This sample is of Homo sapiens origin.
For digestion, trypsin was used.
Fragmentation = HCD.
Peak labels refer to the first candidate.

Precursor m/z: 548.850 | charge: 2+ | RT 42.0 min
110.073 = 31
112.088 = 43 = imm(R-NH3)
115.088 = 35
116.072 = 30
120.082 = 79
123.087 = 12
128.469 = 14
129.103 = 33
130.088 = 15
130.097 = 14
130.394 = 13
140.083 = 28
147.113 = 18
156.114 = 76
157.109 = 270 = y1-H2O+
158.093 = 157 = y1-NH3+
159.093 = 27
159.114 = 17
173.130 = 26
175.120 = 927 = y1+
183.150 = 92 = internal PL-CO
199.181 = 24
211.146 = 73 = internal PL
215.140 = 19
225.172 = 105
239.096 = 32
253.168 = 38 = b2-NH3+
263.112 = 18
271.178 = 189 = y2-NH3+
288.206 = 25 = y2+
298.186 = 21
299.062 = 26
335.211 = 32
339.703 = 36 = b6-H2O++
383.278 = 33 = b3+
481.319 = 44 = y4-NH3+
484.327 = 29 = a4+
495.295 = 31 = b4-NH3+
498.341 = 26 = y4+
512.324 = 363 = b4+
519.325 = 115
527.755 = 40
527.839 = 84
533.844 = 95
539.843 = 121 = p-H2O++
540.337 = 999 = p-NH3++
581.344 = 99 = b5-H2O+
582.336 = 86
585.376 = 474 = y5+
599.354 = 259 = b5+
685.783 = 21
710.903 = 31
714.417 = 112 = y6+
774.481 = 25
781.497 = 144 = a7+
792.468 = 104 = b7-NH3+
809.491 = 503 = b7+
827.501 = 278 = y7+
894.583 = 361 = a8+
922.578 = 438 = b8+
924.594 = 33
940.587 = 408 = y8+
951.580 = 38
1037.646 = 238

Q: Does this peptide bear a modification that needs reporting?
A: No reportable modification.

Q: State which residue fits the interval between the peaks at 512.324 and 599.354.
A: The observed gap, 87.030, agrees with the residue mass of serine (S), 87.032.

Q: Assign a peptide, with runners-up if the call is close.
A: RILESPLLR (near certain)

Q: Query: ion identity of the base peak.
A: For m/z 540.337, the assignment is p-NH3++: the whole peptide after loss of ammonia.

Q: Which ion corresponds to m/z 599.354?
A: The identity of the m/z 599.354 peak is b5+: the first 5 residues (RILES), charge 1+.

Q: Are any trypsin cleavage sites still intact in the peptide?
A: 1, located after R1.

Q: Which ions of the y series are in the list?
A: y1, y2, y4, y5, y6, y7 and y8.